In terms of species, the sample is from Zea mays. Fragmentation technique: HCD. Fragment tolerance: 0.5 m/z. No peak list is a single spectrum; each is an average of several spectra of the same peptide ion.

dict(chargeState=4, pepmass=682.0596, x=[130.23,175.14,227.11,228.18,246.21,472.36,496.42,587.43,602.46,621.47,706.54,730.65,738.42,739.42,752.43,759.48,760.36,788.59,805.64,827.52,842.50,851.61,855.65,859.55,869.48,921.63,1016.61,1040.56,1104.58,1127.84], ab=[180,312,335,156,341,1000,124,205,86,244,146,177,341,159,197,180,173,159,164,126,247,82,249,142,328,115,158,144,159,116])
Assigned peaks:
y2+ +VK	246.21
y4+ +PE	472.36
y5+ +D	587.43
y7+ +GD	759.48
y10+ +VVM(+15.99)	1104.58
y11++ +H	621.47
y15++	855.65
y18+++ +EMF	706.54
b6+	738.42
b7+ +M	869.48
b8+ +F	1016.61
b19++	1127.84
b19+++	752.43
y1-NH3+	130.23
b6+ 13C	739.42
Suggested sequence: TQNHQEMFSLMHHVVM(+15.99)GDDPEVK (0.70); or TQNHQEMFSLM(+15.99)HHVVMGDDPEVK (0.20)
Localization is not certain.